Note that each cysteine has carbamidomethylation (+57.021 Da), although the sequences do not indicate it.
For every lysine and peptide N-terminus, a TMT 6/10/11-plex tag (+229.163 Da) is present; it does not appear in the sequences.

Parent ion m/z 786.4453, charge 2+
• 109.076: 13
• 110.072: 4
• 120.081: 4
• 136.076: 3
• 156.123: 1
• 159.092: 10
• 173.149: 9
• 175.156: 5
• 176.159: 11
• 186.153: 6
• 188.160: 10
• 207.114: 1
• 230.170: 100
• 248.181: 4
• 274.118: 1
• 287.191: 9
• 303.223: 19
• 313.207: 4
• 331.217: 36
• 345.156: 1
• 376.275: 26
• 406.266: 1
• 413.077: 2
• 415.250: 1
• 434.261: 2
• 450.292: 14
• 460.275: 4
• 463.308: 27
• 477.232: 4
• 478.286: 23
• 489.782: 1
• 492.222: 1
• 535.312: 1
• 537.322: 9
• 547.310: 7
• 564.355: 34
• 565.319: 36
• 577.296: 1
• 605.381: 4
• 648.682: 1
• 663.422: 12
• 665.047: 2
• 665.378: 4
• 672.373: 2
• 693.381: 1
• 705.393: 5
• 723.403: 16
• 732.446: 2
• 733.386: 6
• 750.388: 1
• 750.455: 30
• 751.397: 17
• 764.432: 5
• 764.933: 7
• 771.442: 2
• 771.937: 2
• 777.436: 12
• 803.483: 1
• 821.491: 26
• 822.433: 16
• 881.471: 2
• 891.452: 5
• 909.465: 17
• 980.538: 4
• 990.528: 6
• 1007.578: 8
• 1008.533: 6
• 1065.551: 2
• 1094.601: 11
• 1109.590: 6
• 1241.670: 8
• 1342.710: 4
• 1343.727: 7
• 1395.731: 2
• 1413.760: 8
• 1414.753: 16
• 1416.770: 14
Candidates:
1. TFSWASVTSK (99%)
Modified residues: only the fixed ones
Molecular formula: C67[13C]8H116N14[15N]2O20
Calculated monoisotopic mass: 1570.8761 Da
Mass error: -0.0 ppm
Bonds covered: 9 of 9
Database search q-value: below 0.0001
Protein: Ras GTPase-activating protein-binding protein 1 (G3bp1, P97855)
Location: 246-255
Species: Mus musculus
Peak assignments: 376.275: y1, 463.308: y2, 564.355: y3, 663.422: y4, 750.455: y5, 821.491: y6, 1007.578: y7, 1094.601: y8, 1241.670: y9, 331.217: b1, 478.286: b2, 565.319: b3, 751.397: b4, 822.433: b5, 909.465: b6, 1008.533: b7, 1109.590: b8, 732.446: y5-18, 803.483: y6-18, 460.275: b2-18, 547.310: b3-18, 733.386: b4-18, 891.452: b6-18, 990.528: b7-18, 303.223: a1, 450.292: a2, 537.322: a3, 723.403: a4, 881.471: a6, 980.538: a7, 777.436: precursor-18^2, 274.118: int SW, 345.156: int SWA, 492.222: int FSWA, 120.081: F immonium, 159.092: W immonium, 230.170: intact tag

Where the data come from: Species sampled: Mus musculus. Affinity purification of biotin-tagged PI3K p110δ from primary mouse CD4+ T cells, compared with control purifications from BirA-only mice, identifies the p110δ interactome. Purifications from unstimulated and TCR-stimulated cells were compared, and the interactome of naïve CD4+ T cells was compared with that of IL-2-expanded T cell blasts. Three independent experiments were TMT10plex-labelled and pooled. Sample conditions: material: CD4+ T cell blasts; extract: streptavidin affinity purification; mixed: p110δ-AviTag vs control pull-down, unstimulated vs TCR-stimulated. The peptides result from digestion with trypsin. Spectra were recorded on Q Exactive Plus using HCD fragmentation.